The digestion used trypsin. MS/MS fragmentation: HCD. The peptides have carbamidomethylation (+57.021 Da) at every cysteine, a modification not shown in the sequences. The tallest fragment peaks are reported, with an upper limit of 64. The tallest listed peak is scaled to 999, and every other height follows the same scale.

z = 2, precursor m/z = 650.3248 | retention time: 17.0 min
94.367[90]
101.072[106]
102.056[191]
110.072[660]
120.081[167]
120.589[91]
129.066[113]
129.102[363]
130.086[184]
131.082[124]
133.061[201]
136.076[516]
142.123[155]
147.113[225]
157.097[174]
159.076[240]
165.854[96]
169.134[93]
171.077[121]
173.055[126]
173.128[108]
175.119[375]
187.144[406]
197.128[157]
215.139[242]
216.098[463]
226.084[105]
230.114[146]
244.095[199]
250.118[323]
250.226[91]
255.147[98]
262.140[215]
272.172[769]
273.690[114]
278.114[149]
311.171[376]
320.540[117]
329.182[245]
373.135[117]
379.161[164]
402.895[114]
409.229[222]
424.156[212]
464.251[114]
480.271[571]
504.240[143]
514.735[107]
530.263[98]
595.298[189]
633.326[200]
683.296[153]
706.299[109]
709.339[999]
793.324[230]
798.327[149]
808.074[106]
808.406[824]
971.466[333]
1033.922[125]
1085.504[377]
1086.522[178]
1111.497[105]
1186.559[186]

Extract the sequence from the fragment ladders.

Neutral mass 1298.635 Da (precursor m/z 650.3248, 2+).

y ladder, starting at 19.018 for water plus a proton, read from the C-terminus:
y1 175.119: +156.101 = R
y2 272.172: +97.053 = P
y3 409.229: +137.057 = H
y4 480.271: +71.042 = A
y5 595.298: +115.027 = D
y6 709.339: +114.041 = N
y7 808.406: +99.067 = V
y8 971.466: +163.060 = Y
y9 1085.504: +114.038 = N
y10 1186.559: +101.055 = T
Whole peptide (MH+) minus the last y ion: 113.08 = L/I

From the N-terminus, the b series, with one proton (1.007) as its origin:
b2 215.139: +214.132 = a gap, perhaps L/I + T
b3 329.182: +114.043 = N

The matched peptide is ITNYVNDAHPR, calculated mass 1298.637 Da. Note that the steps do not separate L from I.

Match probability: 99%
Interpreted peaks: immonium H = 110.072 | immonium Y = 136.076 | y1 = 175.119 | a2 = 187.144 | b2-H2O = 197.128 | b2 = 215.139 | internal TN = 216.098 | internal NY-CO = 250.118 | y2-NH3 = 255.147 | y2 = 272.172 | internal NY = 278.114 | b3-H2O = 311.171 | b3 = 329.182 | internal TNY = 379.161 | y3 = 409.229 | y4 = 480.271 | y5 = 595.298 | y6 = 709.339 | y7 = 808.406 | y8 = 971.466 | y9 = 1085.504 | y10 = 1186.559